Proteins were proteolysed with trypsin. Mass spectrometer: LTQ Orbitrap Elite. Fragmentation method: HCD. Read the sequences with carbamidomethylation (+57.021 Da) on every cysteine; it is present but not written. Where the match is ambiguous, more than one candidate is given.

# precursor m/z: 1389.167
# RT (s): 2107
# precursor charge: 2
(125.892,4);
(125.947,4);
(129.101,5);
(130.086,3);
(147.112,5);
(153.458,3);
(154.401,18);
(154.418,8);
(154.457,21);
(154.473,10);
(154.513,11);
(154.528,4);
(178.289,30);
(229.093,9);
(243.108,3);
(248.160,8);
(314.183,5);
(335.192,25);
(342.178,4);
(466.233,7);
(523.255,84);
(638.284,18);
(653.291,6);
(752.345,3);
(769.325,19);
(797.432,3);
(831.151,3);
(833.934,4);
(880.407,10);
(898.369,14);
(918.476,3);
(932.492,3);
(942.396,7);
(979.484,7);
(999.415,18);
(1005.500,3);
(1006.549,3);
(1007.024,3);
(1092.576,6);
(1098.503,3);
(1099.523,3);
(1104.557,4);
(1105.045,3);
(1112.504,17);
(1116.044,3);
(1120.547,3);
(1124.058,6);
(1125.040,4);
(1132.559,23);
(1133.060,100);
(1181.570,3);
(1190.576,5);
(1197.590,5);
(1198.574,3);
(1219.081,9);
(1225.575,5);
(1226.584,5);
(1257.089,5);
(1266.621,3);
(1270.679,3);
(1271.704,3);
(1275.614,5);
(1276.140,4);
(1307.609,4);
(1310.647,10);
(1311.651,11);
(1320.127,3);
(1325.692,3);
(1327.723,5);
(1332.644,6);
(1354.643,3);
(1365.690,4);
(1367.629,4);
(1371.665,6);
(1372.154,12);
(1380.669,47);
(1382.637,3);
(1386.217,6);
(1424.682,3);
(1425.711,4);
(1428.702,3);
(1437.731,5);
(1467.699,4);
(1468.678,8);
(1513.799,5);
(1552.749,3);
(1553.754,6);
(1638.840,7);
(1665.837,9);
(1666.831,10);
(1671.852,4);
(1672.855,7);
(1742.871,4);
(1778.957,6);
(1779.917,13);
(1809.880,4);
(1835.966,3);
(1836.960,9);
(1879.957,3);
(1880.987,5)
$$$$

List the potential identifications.
GGNIGDGGGAADRVINQILTEMDGMSTK (prob. 0.99)

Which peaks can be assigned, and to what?
  129.10 y1-H2O
  130.09 y1-NH3
  147.11 y1
  229.09 b3
  243.11 internal NQ
  248.16 y2
  314.18 a4
  335.19 y3
  342.18 b4
  466.23 y4
  523.26 y5
  638.28 y6
  769.33 y7
  898.37 y8
  918.48 y16(2+)
  942.40 b12
  999.42 y9
  1098.50 b13
  1112.50 y10
  1124.06 y22-NH3(2+)
  1132.56 y22(2+)
  1181.57 y23-NH3(2+)
  1225.58 y11
  1226.58 y11 iso1
  1257.09 b26-NH3(2+)
  1266.62 y25-NH3(2+)
  1307.61 b27-NH3(2+)
  1310.65 b15
  1311.65 b15 iso1
  1380.67 parent-NH3(2+)
  1424.68 b16
  1467.70 y13
  1552.75 b17
  1665.84 b18
  1666.83 b18 iso1
  1835.97 y16
  1879.96 b20

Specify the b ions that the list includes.
b3, b4, b12, b13, b15, b16, b17, b18 and b20.